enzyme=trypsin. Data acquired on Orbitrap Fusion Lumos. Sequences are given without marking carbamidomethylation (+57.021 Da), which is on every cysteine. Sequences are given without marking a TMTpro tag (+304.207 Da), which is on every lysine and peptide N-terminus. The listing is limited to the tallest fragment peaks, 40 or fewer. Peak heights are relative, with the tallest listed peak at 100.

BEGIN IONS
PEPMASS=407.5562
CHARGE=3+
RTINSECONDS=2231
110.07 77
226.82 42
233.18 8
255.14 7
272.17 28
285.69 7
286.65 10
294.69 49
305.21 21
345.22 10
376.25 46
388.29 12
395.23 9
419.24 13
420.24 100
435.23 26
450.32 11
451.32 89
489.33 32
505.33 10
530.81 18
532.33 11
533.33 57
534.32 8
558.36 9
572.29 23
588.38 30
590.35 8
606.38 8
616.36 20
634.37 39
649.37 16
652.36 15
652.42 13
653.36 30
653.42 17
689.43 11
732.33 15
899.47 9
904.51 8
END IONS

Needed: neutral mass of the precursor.
Mass (neutral) 1219.647 Da, computed as (m/z − 1.00728) × 3.

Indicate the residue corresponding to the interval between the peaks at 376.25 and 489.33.
The difference is 113.08, which corresponds to leucine or isoleucine (L/I), residue mass 113.08.

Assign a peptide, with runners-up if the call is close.
ALCHYPR - almost certain, 99%

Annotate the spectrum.
immonium H = 110.07, y2-NH3 = 255.14, y2 = 272.17, y4^2+ = 286.65, intact tag = 305.21, b1 = 376.25, y3 = 435.23, b2 = 489.33, y4 = 572.29, b3 = 649.37, y5 = 732.33

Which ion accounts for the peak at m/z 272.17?
m/z 272.17 is labelled y2, which refers to the last 2 residues (PR), charge 1+.

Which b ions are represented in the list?
b1, b2 and b3.